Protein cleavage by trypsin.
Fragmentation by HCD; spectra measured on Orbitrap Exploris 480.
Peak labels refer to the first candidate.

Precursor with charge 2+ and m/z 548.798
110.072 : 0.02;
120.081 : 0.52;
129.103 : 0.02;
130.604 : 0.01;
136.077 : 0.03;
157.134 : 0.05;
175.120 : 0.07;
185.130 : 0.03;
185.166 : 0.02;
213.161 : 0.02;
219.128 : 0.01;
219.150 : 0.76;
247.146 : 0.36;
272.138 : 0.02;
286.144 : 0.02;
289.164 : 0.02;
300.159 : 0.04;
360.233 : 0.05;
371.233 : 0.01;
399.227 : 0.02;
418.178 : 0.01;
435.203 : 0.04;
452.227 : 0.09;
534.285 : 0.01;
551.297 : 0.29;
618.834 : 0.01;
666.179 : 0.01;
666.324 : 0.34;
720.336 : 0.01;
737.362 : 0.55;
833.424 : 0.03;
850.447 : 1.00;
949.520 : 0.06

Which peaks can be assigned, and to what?
y1+ +R 175.120, y2+ +N 289.164, y3+ +Y 452.227, y4+ +V 551.297, y5+ +D 666.324, y6+ +A 737.362, y7+ +L 850.447, y8+ +V 949.520, b2+ +FV 247.146, b3+ +L 360.233, y2-NH3+ 272.138, y3-NH3+ 435.203, y6-NH3+ 720.336, y7-NH3+ 833.424, a2+ 219.150, int LA-CO 157.134, int LA 185.130, int VL-CO 185.166, int VL 213.161, int ADV 286.144, int LAD 300.159, int VLAD 399.227, imm F 120.081, imm Y 136.077

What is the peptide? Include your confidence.
FVLADVYNR [99%]

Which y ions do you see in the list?
y1, y2, y3, y4, y5, y6, y7 and y8.

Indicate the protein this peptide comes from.
Sel1 repeat family protein (C3Y92_10485, A0A4P6HNL4, Solidesulfovibrio carbinolicus), residues 107 to 115.

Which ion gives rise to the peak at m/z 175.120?
m/z 175.120 represents y1+, namely the last residue (R), charge 1+.